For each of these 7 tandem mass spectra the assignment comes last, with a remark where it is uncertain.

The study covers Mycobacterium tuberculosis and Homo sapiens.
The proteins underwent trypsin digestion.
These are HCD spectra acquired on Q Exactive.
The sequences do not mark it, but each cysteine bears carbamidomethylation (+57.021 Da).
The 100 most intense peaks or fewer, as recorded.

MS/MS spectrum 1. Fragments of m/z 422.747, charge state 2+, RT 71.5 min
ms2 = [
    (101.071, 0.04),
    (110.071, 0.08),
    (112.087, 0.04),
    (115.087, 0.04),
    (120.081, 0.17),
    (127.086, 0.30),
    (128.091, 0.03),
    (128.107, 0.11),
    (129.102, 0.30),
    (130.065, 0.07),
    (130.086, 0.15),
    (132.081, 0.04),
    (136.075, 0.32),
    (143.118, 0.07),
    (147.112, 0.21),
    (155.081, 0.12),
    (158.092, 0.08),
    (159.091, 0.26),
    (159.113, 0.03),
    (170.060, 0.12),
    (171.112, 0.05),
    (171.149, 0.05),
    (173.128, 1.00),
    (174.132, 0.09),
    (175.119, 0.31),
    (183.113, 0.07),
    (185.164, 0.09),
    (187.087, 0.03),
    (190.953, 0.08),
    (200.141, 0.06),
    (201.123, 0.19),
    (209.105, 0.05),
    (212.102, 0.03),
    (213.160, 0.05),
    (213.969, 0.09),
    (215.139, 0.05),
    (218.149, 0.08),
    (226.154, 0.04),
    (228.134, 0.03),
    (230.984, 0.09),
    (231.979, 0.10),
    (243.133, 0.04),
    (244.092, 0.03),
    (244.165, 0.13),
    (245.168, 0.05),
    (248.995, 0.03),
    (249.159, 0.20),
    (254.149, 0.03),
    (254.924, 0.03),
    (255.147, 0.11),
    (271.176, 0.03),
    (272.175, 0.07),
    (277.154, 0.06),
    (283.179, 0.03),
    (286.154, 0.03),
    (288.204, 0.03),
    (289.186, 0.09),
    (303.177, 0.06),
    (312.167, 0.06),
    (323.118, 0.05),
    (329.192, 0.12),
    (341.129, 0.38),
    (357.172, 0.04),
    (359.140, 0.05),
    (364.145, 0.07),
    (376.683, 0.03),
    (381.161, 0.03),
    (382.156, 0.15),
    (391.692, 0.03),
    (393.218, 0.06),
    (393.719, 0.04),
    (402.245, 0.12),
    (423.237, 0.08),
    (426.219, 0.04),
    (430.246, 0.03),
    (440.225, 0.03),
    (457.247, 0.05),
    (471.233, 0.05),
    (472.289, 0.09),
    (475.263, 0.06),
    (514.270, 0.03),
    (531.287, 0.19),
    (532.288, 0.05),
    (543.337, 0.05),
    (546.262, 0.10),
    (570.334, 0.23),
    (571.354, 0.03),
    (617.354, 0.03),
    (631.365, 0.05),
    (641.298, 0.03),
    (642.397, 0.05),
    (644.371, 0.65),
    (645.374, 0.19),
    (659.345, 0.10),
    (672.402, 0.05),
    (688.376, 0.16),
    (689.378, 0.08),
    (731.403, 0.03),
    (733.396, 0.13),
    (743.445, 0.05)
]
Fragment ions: 112.087 imm R-NH3; 158.092 y1-NH3; 173.128 a2; 174.132 a2 isotope; 175.119 y1; 183.113 b2-H2O; 201.123 b2; 271.176 y2-NH3; 288.204 y2; 402.245 y3; 531.287 y4; 532.288 y4 isotope; 644.371 y5; 645.374 y5 isotope; 743.445 y6
Interpretation: TVLENLR (prob. 0.75) / SLLEVQR (prob. 0.15)

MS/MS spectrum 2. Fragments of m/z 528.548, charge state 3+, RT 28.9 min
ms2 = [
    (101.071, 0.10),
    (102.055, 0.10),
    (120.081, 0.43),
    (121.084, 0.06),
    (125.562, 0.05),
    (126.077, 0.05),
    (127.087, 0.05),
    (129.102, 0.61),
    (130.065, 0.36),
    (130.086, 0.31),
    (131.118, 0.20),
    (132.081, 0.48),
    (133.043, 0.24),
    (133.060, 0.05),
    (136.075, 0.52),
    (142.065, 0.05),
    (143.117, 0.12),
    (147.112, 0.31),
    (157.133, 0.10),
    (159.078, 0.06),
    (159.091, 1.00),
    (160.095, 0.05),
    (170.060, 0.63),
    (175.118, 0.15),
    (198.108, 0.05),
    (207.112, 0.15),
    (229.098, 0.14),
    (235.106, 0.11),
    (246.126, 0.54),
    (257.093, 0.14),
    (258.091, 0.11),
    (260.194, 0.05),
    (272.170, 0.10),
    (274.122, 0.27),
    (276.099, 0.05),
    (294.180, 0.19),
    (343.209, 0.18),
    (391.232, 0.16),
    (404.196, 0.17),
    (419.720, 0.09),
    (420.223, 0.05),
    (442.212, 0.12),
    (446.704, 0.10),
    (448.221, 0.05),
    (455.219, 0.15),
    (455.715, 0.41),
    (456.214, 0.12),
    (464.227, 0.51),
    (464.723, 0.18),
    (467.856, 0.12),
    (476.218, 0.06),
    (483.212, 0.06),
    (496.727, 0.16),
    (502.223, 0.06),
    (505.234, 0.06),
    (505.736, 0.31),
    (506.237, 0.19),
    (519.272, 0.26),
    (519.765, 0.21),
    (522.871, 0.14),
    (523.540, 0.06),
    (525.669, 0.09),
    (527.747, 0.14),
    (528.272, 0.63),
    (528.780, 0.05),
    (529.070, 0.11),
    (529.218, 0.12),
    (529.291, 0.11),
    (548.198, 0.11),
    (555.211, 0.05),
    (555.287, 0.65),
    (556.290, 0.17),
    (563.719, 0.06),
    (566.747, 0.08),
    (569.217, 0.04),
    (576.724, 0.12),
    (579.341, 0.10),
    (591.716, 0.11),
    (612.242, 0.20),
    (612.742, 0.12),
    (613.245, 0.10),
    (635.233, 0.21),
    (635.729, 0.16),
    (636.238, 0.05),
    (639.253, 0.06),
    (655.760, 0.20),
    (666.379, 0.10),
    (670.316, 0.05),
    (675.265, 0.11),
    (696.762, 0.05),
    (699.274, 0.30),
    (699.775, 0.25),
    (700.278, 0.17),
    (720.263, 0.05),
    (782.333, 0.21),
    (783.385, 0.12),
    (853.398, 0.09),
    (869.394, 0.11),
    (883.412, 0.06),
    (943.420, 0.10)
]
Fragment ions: 101.071 imm Q; 129.102 y1-H2O; 130.086 y1-NH3; 133.043 imm C(cam); 147.112 y1; 159.091 imm W; 160.095 imm W isotope; 246.126 a2; 274.122 b2; 404.196 y3; 522.871 parent-NH3(3+); 555.211 y9-NH3(2+); 563.719 y9(2+); 612.242 y10(2+); 612.742 y10(2+) isotope; 613.245 y10(2+) 2nd isotope; 655.760 y11(2+); 699.274 y12(2+); 699.775 y12(2+) isotope; 700.278 y12(2+) 2nd isotope
Interpretation: WSSPPQCEGLPCK with a calcium ion in place of two protons (+37.947 Da) (unlocalised) (prob. 0.90)
Protein match: Complement factor H (CFH, P08603)

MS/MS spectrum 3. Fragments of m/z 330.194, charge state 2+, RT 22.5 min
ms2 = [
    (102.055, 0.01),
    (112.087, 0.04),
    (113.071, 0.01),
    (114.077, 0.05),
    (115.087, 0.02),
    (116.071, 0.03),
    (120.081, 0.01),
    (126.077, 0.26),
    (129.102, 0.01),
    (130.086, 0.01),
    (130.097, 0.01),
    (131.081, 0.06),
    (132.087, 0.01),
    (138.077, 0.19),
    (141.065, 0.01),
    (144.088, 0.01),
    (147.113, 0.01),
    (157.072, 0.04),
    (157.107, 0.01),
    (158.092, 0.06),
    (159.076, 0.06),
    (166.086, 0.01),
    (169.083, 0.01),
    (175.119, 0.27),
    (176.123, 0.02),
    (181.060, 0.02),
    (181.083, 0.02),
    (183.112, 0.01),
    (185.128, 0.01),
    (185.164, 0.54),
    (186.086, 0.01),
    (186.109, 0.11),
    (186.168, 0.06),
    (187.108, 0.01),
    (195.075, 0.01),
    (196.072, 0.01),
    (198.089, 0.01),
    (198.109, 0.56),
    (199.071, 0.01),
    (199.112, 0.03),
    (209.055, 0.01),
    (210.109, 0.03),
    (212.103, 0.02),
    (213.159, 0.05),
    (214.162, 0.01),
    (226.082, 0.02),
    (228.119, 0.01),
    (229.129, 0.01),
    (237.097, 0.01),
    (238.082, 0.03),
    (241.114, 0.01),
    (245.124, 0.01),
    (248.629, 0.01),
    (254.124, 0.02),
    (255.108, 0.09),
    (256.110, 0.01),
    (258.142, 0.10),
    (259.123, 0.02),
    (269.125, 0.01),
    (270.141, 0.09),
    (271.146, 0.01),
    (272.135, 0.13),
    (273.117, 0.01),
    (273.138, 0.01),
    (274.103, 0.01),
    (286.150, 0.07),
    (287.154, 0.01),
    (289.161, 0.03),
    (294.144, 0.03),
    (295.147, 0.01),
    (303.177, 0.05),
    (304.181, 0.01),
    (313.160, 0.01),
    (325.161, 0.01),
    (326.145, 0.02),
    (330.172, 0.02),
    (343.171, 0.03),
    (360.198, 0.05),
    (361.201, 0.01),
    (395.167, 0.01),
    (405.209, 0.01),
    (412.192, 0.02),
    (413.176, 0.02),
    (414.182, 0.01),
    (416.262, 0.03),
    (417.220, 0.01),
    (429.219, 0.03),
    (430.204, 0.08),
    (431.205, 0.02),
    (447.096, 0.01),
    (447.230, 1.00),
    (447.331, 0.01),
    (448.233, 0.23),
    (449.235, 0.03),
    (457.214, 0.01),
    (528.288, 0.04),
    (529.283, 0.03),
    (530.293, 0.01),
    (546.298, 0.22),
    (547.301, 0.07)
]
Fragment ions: no assignments
Interpretation: no reliable match

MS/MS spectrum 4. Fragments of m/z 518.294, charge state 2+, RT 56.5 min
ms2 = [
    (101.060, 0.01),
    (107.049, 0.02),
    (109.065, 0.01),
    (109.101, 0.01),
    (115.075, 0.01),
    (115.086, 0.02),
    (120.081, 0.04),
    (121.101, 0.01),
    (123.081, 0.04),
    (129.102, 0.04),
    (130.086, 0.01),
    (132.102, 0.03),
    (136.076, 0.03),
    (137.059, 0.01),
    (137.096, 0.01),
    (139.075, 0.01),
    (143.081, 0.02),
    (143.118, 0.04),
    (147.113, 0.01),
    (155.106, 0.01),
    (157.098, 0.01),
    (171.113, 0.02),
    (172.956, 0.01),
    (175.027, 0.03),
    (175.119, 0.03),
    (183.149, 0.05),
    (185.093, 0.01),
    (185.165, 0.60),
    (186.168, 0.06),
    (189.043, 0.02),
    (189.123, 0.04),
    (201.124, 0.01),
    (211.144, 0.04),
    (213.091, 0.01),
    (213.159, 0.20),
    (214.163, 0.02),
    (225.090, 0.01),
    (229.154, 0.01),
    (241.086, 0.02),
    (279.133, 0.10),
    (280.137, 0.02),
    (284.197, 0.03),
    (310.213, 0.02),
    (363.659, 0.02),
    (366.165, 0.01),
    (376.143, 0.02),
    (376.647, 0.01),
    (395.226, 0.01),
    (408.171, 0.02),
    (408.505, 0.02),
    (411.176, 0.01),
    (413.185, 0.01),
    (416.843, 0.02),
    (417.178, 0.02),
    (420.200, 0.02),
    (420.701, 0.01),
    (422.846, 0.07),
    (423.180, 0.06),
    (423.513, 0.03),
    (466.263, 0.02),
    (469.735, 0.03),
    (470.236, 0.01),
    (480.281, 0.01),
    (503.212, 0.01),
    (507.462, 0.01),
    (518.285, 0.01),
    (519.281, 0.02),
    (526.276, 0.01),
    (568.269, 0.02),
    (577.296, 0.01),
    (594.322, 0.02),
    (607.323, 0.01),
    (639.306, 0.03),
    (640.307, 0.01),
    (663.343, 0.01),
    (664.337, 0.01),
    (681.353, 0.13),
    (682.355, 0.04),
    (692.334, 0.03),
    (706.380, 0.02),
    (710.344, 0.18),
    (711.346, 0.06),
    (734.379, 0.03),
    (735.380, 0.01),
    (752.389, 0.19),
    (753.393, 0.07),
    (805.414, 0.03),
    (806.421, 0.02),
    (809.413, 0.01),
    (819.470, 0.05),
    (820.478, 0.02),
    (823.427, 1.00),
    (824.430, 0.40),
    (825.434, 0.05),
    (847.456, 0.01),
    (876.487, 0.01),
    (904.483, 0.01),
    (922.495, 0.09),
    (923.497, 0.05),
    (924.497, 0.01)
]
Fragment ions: no assignments
Interpretation: no reliable match

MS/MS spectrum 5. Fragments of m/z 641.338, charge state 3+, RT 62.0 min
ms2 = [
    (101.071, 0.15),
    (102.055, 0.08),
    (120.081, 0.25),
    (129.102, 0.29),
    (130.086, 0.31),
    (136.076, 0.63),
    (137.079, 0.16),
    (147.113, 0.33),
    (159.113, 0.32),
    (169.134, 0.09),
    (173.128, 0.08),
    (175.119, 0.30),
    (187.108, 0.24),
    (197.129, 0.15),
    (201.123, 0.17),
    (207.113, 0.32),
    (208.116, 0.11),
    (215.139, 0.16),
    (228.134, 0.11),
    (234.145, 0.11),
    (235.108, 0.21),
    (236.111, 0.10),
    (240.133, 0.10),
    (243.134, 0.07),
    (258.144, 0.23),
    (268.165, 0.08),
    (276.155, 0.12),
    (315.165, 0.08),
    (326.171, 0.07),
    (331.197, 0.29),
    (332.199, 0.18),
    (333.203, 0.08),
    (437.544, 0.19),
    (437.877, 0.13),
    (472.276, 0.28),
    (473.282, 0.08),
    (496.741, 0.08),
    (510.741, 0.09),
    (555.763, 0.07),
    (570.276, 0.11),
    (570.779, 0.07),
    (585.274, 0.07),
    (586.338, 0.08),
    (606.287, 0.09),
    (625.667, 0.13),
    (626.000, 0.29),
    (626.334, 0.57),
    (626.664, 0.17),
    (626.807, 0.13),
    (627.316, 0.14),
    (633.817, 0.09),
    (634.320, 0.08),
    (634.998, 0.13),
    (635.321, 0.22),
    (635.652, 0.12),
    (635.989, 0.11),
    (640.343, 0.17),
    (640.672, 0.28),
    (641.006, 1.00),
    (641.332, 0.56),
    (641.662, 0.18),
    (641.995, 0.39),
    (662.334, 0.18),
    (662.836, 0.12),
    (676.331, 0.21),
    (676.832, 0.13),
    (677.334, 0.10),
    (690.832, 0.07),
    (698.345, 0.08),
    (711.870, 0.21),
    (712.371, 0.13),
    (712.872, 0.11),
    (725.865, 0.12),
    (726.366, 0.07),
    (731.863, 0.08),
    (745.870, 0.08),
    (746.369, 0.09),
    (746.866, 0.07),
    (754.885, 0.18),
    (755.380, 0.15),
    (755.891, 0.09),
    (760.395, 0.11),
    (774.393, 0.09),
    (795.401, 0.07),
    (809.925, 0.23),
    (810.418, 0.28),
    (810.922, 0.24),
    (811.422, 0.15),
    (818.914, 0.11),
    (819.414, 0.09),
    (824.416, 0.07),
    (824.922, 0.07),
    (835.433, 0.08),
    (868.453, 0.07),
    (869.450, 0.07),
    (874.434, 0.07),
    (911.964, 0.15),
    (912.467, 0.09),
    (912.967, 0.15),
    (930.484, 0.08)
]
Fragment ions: no assignments
Interpretation: unassigned

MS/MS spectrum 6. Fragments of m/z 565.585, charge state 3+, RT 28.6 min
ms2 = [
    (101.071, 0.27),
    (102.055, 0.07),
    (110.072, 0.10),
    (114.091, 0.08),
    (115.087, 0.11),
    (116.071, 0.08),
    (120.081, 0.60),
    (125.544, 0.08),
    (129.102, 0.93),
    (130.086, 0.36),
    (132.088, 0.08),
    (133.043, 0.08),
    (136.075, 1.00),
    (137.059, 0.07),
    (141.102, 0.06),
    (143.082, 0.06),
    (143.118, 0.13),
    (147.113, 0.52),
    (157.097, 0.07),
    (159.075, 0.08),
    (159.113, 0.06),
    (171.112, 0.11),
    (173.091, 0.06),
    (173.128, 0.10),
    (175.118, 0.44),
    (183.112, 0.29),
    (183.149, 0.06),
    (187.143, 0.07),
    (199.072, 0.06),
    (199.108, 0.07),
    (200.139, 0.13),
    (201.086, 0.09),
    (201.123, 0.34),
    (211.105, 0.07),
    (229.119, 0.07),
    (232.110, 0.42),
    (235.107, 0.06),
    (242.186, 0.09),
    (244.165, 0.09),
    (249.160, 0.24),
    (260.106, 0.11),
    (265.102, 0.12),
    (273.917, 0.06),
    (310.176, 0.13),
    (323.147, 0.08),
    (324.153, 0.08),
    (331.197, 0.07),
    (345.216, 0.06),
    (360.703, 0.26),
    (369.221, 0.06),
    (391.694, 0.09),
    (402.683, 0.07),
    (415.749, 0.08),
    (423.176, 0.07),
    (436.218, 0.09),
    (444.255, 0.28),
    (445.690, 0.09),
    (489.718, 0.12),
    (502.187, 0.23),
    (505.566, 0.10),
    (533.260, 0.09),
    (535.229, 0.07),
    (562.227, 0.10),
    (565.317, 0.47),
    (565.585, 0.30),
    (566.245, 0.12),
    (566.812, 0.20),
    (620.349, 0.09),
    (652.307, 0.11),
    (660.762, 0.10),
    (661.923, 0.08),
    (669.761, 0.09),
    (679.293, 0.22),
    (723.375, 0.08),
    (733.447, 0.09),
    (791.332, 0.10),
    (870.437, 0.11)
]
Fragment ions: 102.055 imm E; 129.102 y1-H2O; 130.086 y1-NH3; 133.043 imm C(cam); 136.075 imm Y; 147.113 y1; 201.123 a2; 211.105 b2-H2O; 229.119 b2; 310.176 y2; 489.718 y8(2+); 562.227 b10(2+); 565.585 parent(3+); 660.762 y11-H2O(2+); 669.761 y11(2+); 791.332 y13(2+)
Interpretation: LDKACEPGVDYVYK with a calcium ion in place of two protons (+37.947 Da); the site is not settled (prob. 0.90)

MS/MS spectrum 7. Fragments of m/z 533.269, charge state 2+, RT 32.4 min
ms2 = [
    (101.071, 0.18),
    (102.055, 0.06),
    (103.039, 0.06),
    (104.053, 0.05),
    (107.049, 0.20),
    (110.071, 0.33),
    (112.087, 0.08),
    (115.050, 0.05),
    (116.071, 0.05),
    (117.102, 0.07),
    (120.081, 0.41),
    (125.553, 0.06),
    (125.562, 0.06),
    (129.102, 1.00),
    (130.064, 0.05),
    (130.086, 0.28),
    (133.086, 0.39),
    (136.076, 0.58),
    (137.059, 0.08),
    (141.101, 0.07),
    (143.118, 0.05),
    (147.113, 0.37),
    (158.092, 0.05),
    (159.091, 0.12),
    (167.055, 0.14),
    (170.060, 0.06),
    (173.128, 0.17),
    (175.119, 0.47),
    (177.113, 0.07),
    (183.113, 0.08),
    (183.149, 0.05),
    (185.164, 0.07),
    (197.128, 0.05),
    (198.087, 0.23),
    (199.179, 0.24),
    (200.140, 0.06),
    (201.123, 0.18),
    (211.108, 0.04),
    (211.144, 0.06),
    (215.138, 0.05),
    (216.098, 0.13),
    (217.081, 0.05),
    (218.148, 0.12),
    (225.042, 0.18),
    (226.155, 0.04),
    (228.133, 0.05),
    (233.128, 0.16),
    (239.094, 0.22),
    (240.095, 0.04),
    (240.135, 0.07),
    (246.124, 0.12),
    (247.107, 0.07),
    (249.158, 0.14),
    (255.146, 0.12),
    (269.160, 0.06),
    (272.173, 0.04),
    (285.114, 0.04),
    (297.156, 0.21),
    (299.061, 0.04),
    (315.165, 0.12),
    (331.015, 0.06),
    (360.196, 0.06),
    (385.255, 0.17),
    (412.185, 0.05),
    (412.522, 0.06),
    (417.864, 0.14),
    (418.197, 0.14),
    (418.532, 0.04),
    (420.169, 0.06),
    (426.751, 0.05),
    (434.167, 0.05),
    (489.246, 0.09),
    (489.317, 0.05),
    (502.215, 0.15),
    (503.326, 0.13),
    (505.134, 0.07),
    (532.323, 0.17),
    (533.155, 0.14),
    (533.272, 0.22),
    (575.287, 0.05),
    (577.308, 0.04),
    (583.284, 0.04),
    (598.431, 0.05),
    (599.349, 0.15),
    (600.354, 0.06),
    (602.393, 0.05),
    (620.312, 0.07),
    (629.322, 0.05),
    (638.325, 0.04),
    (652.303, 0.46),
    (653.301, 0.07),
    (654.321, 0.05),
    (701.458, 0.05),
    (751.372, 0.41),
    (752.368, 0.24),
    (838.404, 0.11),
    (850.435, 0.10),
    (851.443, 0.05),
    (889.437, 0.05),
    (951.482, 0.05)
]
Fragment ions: 101.071 imm Q; 102.055 imm E; 112.087 imm R-NH3; 115.050 b1; 136.076 imm Y; 158.092 y1-NH3; 175.119 y1; 198.087 b2-H2O; 216.098 b2; 297.156 b3-H2O; 315.165 b3; 489.246 y4; 533.272 parent(2+); 652.303 y5; 653.301 y5 isotope; 751.372 y6; 850.435 y7; 851.443 y7 isotope; 951.482 y8
Interpretation: (+43.01)-ATVVYQGER (prob. 0.80)